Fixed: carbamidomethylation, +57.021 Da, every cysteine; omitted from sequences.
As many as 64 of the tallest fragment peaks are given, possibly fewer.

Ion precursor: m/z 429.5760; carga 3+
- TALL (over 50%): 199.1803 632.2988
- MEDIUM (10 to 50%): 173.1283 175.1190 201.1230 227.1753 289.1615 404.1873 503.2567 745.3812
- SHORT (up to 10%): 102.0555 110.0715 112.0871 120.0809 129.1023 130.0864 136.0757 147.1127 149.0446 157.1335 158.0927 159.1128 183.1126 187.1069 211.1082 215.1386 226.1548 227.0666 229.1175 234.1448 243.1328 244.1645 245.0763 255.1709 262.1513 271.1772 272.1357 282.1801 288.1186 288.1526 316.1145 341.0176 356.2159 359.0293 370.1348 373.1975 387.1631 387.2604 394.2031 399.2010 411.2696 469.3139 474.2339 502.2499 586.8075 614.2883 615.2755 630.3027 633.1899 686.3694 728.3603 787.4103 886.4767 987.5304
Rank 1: LSVTVTGCPKPK
Probability: 90%
Monoisotopic mass: 1285.7064 Da
Cleavages seen: 8 of 11
From protein: Titin (Ttn, A2ASS6)
Position in protein: 3528-3539
Neutral mass: 1285.706 Da
Order not fixed by the main ion series: L1-S2, G7-C8, P9-K10
Ion assignments: 147.1127 y1, 244.1645 y2, 469.3139 y4, 686.3694 y6, 787.4103 y7, 394.2031 y7(2+), 886.4767 y8, 987.5304 y9, 201.1230 b2, 129.1023 y1-H2O, 130.0864 y1-NH3, 226.1548 y2-H2O, 183.1126 b2-H2O, 282.1801 b3-H2O, 173.1283 a2

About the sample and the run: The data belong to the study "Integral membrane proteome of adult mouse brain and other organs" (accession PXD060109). The sample material stems from Mus musculus. Experimental condition: genotype: wild type; material: heart; extract: integral membrane fraction (carbonate-extracted); time: adult. The proteins had been digested by trypsin.